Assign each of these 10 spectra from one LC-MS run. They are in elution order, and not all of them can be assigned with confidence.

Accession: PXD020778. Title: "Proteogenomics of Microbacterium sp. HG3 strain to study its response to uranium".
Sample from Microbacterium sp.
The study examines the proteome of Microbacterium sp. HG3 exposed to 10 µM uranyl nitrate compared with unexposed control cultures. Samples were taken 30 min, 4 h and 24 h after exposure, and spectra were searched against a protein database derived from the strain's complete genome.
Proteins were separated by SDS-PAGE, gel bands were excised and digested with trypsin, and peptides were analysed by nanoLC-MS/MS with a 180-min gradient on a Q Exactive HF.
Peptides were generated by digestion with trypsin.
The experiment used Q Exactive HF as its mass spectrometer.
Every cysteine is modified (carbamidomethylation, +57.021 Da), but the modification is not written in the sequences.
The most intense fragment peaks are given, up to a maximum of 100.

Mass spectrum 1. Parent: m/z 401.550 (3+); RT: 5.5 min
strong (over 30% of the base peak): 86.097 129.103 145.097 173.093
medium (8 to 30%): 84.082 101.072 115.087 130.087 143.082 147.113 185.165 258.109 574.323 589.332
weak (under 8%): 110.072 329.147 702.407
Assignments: immonium K-NH3 = 84.08; int. AA-CO = 115.09; y1-H2O = 129.10; y1-NH3 = 130.09; int. AA = 143.08; a2 = 145.10; y1 = 147.11; b2 = 173.09; int. AAD = 258.11; int. AAAD = 329.15; y6 = 574.32; y7 = 702.41
Potential peptides: {"TAAADAKAEGAVK": "fairly high, 90%"}
Intensity explained: 78%
Cleavages seen: 4 of 12
Observed mass: 1201.628 Da
Residues the ladder does not order: T1-A2, A3-A6, A8-V12

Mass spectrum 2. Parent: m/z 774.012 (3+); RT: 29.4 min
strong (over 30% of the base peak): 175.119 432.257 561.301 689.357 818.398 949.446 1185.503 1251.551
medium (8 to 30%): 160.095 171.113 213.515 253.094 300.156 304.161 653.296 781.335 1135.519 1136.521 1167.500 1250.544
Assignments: b2 = 171.11; y1 = 175.12; int. HD = 253.09; b3 = 300.16; y2 = 304.16; y3 = 432.26; y4 = 561.30; b6 = 653.30; y5 = 689.36; y6 = 818.40; y7 = 949.45; y8 = 1135.52; b12-H2O = 1167.50; b12 = 1185.50; y9 = 1250.54
Potential peptides: {"LGETHDGASTTDWMEQEKER": "high, 99%"}
Intensity explained: 84%
Cleavages seen: 12 of 19
From protein: Elongation factor G (fusA, A0A4Y4B0X9)
Observed mass: 2319.014 Da
Residues the ladder does not order: L1-G2, T4-D6, G7-T11

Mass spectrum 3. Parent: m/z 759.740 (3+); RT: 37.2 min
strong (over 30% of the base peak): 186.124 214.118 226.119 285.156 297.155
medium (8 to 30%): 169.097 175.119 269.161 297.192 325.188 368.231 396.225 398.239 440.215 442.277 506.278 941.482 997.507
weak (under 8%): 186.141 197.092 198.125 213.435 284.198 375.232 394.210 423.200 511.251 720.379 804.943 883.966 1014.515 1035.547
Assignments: b2 = 169.10; y1 = 175.12; a3 = 198.13; b3 = 226.12; a4 = 269.16; b4 = 297.16; int. PGAV = 325.19; a5 = 368.23; y3 = 375.23; b5 = 396.23; int. PGAVD = 440.22; b6 = 511.25; y15 2+ = 804.94; y17 2+ = 883.97; y18 2+ = 941.48; y9-NH3 = 997.51
Potential peptides: {"APGAVDASPTPVTVPAGREEVTR": "fairly high, 90%"}
Intensity explained: 48%
Cleavages seen: 8 of 22
Observed mass: 2276.198 Da
Residues the ladder does not order: A1-P2, A7-S8, P9-E20, V21-T22

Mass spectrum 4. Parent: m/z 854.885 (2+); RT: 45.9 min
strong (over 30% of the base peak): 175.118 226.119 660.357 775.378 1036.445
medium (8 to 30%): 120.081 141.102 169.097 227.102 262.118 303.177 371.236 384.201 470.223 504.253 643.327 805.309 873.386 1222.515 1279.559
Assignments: int. PA-CO = 141.10; int. PA = 169.10; y1 = 175.12; int. PAG = 226.12; b2-H2O = 227.10; y2 = 303.18; b5 = 470.22; y6-NH3 = 643.33; y6 = 660.36; y7 = 775.38; y8-NH3 = 873.39; y9-NH3 = 1036.45; y10-NH3 = 1222.52
Potential peptides: {"(+42.01)-TTPAGWYDDGSGRQR": "fairly high, 90%"}
Intensity explained: 79%
Cleavages seen: 5 of 14
Observed mass: 1707.755 Da
Residues the ladder does not order: T1-G5, W6-D8, G10-R13

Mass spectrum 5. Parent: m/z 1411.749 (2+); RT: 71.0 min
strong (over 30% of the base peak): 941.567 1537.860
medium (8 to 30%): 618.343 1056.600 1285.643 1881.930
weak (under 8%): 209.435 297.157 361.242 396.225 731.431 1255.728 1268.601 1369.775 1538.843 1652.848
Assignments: y3 = 361.24; b5-H2O = 396.23; y5 = 618.34; y6 = 731.43; y8 = 941.57; y9 = 1056.60; y11 = 1255.73; b14-NH3 = 1268.60; b14 = 1285.64; y12 = 1369.78; y14 = 1537.86; b20 = 1881.93
Potential peptides: {"VSLGGVTSANNGLDPANAKDPILQETIK": "fairly high, 90%"}
Intensity explained: 92%
Cleavages seen: 8 of 27
Observed mass: 2821.483 Da
Residues the ladder does not order: V1-D14, P15-A16, A18-K19, P21-I22, Q24-E25, T26-K28

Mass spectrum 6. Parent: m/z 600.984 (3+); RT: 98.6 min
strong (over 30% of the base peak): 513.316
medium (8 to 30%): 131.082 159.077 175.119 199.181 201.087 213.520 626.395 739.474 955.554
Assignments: a2 = 131.08; b2 = 159.08; y1 = 175.12; int. AE = 201.09; y4 = 513.32; y5 = 626.40; y6 = 739.47; y8 = 955.55
Potential peptides: {"SADSTAELAESLIPQIR": "fairly high, 90%"}
Intensity explained: 91%
Cleavages seen: 6 of 16
Observed mass: 1799.930 Da
Residues the ladder does not order: S1-A2, D3-A9, E10-S11, P14-I16

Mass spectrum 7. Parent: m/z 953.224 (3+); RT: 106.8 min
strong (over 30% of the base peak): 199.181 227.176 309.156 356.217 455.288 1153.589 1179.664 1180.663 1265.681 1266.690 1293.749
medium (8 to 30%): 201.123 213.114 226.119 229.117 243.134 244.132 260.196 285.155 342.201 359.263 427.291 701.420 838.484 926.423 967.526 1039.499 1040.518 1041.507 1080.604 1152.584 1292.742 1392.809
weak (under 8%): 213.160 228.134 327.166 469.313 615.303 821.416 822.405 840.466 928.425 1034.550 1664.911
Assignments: a2 = 199.18; int. TV = 201.12; int. VL = 213.16; b2 = 227.18; int. LN = 228.13; int. EV = 229.12; int. LE = 243.13; y2 = 260.20; int. LNG = 285.16; int. LEV = 342.20; b3 = 356.22; y3 = 359.26; a4 = 427.29; b4 = 455.29; y6 = 701.42; y7 = 838.48; y8 = 967.53; y9 = 1080.60; y10 = 1179.66; y10 isotope = 1180.66; y11 = 1292.74
Potential peptides: {"LLEVLNGLVDKGNTVIVIEHNLDVIK": "fairly high, 90%"}
Intensity explained: 59%
Cleavages seen: 11 of 25
Observed mass: 2856.650 Da
Residues the ladder does not order: L5-V15, N21-D23, I25-K26
Another precursor seems to contribute: HSVADSTLDILPAGTIPPNPAELLTSAR (3+, m/z 952.84): b9 = 926.42; b10 = 1039.50; b11 = 1152.58; y12 = 1265.68

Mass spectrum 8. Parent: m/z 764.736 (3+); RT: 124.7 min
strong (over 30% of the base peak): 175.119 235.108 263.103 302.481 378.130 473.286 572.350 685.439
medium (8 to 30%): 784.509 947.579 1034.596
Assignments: y1 = 175.12; a2 = 235.11; b2 = 263.10; b3 = 378.13; y4 = 473.29; y5 = 572.35; y6 = 685.44; y7 = 784.51; y8 = 947.58; y9 = 1034.60
Potential peptides: {"DFDAPGALAETGISYVLVAQVR": "fairly high, 90%"}
Intensity explained: 92%
Cleavages seen: 9 of 21
Observed mass: 2291.186 Da
Residues the ladder does not order: D1-F2, A4-I13, A19-V21

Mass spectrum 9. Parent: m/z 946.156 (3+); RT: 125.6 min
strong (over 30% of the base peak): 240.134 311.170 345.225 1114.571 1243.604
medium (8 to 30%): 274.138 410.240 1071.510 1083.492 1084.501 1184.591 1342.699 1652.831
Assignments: int. PAA = 240.13; int. PAAA = 311.17; y3 = 345.23; int. PAAAV = 410.24; b10 = 1071.51; y10 = 1114.57; b11 = 1184.59; y11 = 1243.60; y12 = 1342.70; y16 = 1652.83
Potential peptides: {"EGVNASDIWVIPAAAVEPLDETVDGIR": "low, 60%"}
Observed mass: 2835.446 Da

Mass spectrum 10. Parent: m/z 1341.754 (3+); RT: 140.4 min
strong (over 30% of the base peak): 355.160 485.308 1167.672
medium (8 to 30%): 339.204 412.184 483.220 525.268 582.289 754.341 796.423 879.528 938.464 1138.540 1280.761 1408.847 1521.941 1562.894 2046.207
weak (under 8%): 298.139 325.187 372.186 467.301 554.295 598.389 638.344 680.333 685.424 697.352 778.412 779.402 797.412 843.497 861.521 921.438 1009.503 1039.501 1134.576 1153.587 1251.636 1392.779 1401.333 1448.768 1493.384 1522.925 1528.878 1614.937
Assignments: int. PEA = 298.14; int. LPN = 325.19; int. IPQ = 339.20; int. PEQ = 355.16; int. PEAN = 412.18; y4-H2O = 467.30; int. PEQQ = 483.22; y4 = 485.31; int. PEANI = 525.27; int. PEQQV = 582.29; y5 = 598.39; b6-NH3 = 680.33; y6 = 685.42; b6 = 697.35; b7-H2O = 778.41; b7-NH3 = 779.40; b7 = 796.42; y8 = 843.50; b10 = 1039.50; b11-H2O = 1134.58; y11 = 1167.67; y12 = 1280.76; y13 = 1408.85; y14 = 1521.94; y19 = 2046.21
Potential peptides: {"LTPEQQVGDALAELGGLATLPEANIIKLPNISASIPQLK": "fairly high, 90%"}
Intensity explained: 78%
Cleavages seen: 12 of 38
Observed mass: 4022.240 Da
Residues the ladder does not order: L1-Q6, G8-A10, L11-L20, P21-I25, P29-I31, S32-A33, P36-K39